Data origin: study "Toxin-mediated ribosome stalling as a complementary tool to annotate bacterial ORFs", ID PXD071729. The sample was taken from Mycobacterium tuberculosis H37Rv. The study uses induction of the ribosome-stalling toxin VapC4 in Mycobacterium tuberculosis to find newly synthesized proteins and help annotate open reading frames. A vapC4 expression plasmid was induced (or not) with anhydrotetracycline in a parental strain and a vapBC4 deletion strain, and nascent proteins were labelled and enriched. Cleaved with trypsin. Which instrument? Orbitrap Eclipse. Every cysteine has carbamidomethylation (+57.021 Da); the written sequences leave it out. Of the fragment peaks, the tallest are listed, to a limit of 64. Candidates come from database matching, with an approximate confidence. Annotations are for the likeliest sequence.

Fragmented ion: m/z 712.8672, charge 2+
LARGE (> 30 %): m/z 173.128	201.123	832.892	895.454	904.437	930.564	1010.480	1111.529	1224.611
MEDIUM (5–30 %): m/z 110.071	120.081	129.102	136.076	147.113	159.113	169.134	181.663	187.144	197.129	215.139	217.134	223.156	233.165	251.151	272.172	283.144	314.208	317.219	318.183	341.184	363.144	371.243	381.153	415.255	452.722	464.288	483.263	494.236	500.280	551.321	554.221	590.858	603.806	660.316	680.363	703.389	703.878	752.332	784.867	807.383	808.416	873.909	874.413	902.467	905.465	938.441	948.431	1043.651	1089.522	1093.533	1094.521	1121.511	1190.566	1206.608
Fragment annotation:
120.081	imm. F
129.102	y1-H2O
147.113	y1
173.128	a2
187.144	int. LT-CO
197.129	int. LT-H2O
201.123	b2
215.139	int. LT
314.208	b3
317.219	y3
318.183	int. FGL
415.255	b4
464.288	y4
551.321	y5
603.806	y11-H2O^2
680.363	y6
808.416	y7
874.413	b8
895.454	y8
1010.480	y9
1111.529	y10
1206.608	y11-H2O
1224.611	y11
Match: SLLTDSQESFGLK [0.99]
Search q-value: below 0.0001
Likely interfering peptide: YFENPTPVTGQPFCEVPR/3 at m/z 713.34, with y2 272.172, y3 371.243, y4 500.280, b4 554.221, y5 660.316, y6 807.383, y7 904.437, y9 1089.522, y10 1190.566